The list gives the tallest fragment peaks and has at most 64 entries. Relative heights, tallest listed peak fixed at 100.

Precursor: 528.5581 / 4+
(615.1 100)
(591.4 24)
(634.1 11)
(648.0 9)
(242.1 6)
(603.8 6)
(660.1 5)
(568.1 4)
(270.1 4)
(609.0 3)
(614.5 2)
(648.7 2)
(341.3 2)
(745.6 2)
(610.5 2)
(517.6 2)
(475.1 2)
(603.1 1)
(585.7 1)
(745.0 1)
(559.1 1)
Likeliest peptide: (cam)-IVAPGKGILAADESTGSIAKR
Est. probability: 0.35
Alternative assignments: anything else (prob. 0.65)
Neutral mass: 2110.203 Da
Identified fragments: a2 (242.1) | b2 (270.1) | y11++ (568.1) | y18+++ (591.4) | y12++ (603.8) | y19+++ (615.1) | y20+++ (648.0) | y13++ (660.1)

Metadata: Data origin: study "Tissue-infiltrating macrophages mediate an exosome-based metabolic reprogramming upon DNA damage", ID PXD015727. Origin (species): Mus musculus. Conditions of this sample: run type: fraction series; material: bone marrow-derived macrophage conditioned medium; medium: serum-free medium; time: 24 hours culture; extract: SDS-PAGE gel slices, in-gel trypsin digest. Proteolysis was carried out with trypsin. Note that the instrument was LTQ Orbitrap. The fragment scans are low resolution (about ±0.5 m/z).